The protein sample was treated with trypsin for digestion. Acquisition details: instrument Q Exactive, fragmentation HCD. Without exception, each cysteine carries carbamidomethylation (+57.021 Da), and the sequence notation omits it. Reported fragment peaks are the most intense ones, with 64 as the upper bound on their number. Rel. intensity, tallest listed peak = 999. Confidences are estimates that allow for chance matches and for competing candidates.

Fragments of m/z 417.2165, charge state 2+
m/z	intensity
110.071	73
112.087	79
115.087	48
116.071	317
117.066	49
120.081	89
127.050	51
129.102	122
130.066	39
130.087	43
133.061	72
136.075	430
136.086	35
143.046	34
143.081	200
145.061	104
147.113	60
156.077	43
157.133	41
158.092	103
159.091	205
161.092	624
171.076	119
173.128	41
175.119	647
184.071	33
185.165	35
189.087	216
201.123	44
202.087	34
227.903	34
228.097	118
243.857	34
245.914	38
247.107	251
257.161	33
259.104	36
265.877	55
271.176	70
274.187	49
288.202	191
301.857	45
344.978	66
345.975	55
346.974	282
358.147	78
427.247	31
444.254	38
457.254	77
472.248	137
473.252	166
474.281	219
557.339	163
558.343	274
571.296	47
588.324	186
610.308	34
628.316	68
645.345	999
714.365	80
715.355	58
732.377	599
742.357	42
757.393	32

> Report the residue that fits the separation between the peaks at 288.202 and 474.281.
The residue mass of tryptophan (W) is 186.079, which matches the gap of 186.079.

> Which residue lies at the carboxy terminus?
Arginine [R].

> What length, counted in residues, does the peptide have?
Its length is 7 residues.

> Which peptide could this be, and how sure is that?
TSGNWLR (confidence 99%)

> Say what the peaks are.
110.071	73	?
112.087	79	imm(R-NH3)
115.087	48	?
116.071	317	?
117.066	49	internal SG-CO
120.081	89	?
127.050	51	internal SG-H2O
129.102	122	?
130.066	39	?
130.087	43	?
133.061	72	?
136.075	430	?
136.086	35	?
143.046	34	?
143.081	200	?
145.061	104	internal SG
147.113	60	?
156.077	43	?
157.133	41	?
158.092	103	y_1-NH3
159.091	205	imm(W)
161.092	624	a_2
171.076	119	b_2-H2O
173.128	41	?
175.119	647	y_1
184.071	33	?
185.165	35	?
189.087	216	b_2
201.123	44	?
202.087	34	?
227.903	34	?
228.097	118	b_3-H2O
243.857	34	?
245.914	38	?
247.107	251	?
257.161	33	?
259.104	36	internal SGN
265.877	55	?
271.176	70	y_2-NH3
274.187	49	?
288.202	191	y_2
301.857	45	?
344.978	66	?
345.975	55	?
346.974	282	?
358.147	78	internal GNW
427.247	31	?
444.254	38	?
457.254	77	y_3-NH3
472.248	137	?
473.252	166	?
474.281	219	y_3
557.339	163	?
558.343	274	?
571.296	47	y_4-NH3
588.324	186	y_4
610.308	34	?
628.316	68	y_5-NH3
645.345	999	y_5
714.365	80	y_6-H2O
715.355	58	y_6-NH3
732.377	599	y_6
742.357	42	?
757.393	32	?

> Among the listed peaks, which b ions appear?
b2.

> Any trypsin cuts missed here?
No.

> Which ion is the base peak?
The identity of the m/z 645.345 peak is y_5: the last 5 residues (GNWLR), charge 1+.